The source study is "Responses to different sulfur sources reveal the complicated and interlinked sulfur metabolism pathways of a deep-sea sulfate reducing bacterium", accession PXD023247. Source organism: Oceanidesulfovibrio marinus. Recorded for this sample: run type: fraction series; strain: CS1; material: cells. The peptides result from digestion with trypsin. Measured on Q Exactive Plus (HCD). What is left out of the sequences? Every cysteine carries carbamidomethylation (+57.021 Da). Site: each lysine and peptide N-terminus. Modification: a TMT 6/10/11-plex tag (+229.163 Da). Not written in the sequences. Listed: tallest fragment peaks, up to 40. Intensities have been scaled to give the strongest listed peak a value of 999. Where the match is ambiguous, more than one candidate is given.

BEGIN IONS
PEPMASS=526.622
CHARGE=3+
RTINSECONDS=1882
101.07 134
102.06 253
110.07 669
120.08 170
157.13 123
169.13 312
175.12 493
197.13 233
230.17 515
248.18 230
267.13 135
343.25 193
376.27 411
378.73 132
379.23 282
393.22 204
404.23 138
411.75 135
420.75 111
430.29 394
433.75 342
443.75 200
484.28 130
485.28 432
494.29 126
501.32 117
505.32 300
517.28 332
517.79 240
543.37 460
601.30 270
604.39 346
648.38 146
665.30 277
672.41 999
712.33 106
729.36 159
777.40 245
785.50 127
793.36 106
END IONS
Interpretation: SLLEIQNM(+15.99)TQR (prob. 0.99)
Modifications: oxidation on M8
Chemical formula: C63[13C]4H117N18[15N]O22S
Explained intensity: 40%
Order taken from the database: S1-L2, N7-M8, T9-Q10
Ion assignments: 101.07 (imm. Q) | 102.06 (imm. E) | 175.12 (y1) | 230.17 (cleaved tag) | 404.23 (y3) | 430.29 (b2) | 543.37 (b3) | 601.30 (y5-CH4SO) | 665.30 (y5) | 672.41 (b4) | 729.36 (y6-CH4SO) | 785.50 (b5) | 793.36 (y6)